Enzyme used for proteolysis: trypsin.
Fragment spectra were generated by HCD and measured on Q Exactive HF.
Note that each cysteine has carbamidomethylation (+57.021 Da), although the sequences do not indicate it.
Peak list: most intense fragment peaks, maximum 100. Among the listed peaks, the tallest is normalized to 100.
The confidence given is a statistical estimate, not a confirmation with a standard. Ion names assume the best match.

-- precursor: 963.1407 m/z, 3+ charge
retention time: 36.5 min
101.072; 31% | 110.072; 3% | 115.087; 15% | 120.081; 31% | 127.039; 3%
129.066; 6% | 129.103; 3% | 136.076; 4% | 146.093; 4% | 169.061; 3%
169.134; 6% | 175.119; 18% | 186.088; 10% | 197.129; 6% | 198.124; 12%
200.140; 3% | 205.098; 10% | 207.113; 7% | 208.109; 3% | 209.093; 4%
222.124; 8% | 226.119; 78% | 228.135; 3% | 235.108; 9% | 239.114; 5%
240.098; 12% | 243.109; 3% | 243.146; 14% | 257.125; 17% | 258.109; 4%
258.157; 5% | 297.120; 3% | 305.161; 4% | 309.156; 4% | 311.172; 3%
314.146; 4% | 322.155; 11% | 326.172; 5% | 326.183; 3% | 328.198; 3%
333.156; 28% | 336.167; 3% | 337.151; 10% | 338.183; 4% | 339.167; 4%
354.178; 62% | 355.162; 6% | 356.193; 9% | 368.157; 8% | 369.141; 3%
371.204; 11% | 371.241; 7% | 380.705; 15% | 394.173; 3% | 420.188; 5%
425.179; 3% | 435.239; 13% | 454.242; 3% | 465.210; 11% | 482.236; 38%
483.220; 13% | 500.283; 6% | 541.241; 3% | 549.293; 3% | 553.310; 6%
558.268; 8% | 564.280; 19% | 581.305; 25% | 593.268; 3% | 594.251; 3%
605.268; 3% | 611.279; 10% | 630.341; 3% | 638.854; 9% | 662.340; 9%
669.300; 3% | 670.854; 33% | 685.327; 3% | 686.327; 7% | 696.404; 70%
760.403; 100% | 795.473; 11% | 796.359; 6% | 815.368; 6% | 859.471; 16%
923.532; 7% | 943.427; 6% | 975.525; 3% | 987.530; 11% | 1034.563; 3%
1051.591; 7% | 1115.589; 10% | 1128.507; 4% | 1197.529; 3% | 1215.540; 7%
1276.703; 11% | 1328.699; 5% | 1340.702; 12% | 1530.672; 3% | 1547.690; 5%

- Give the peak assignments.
  175.119: y1 +R
322.155: y2 +M[Oxidation]
435.239: y3 +I
564.280: y4 +E
760.403: y6 +PV
380.705: y6 2+
859.471: y7 +V
987.530: y8 +Q
1115.589: y9 +Q
1340.702: y11 +PQ
670.854: y11 2+
205.098: b2 +FG
333.156: b3 +Q
558.268: b5 +PQ
686.327: b6 +Q
815.368: b7 +Q[Deamidated]
943.427: b8 +Q
1128.507: b10 +GQ
1215.540: b11 +S
1547.690: b14 +FGQ
258.157: y2-CH4SO
371.241: y3-CH4SO
500.283: y4-CH4SO
696.404: y6-CH4SO
795.473: y7-CH4SO
923.532: y8-CH4SO
1051.591: y9-CH4SO
549.293: y9-H2O 2+
1276.703: y11-CH4SO
638.854: y11-CH4SO 2+
662.340: y11-NH3 2+
541.241: b5-NH3
669.300: b6-NH3
1197.529: b11-H2O
1530.672: b14-NH3
305.161: a3
314.146: internal QGQ
326.172: internal PVE
354.178: internal QPQ
356.193: internal QQV
420.188: internal GQSF
482.236: internal QPQQ
483.220: internal PQQQ[Deamidated]
581.305: internal PQQQV
611.279: internal PQQQ[Deamidated]Q
101.072: immonium Q
120.081: immonium F

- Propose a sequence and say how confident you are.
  {"FGQPQQQ[Deamidated]QGQSFGQPQQQVPVEIM[Oxidation]R": "90%", "FGQPQQQQ[Deamidated]GQSFGQPQQQVPVEIM[Oxidation]R": "5%"}

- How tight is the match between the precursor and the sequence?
  Theory gives m/z 963.1312; the error is then +9.8 ppm.

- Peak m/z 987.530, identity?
  m/z 987.530 is y8: the last 8 residues (QVPVEIMR), charge 1+.

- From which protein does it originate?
  Avenin-like a2 (P0CZ07, Triticum aestivum), residues 111 to 135 (not unique: other genes encoding it, 2).